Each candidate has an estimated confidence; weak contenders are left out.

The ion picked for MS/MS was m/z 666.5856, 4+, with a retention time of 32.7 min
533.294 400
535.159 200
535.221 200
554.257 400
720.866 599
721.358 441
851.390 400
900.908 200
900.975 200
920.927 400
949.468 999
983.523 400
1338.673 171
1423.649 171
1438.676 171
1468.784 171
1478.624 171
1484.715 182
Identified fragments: 533.29 is y5; 720.87 is y13(2+); 949.47 is y18(2+); 554.26 is b5; 1423.65 is y13-NH3
First choice: TAYAFLVGSEALYRDDLSASDLASK
Estimated confidence: possible
Could also be: none

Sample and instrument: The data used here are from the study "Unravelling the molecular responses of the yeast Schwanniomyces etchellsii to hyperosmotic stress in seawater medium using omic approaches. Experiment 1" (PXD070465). Conditions of this sample: organism: Schwanniomyces etchellsii; strain: CECT 11406; material: yeast cells. The digestion used trypsin. Mass spectrometer used: TripleTOF 6600+.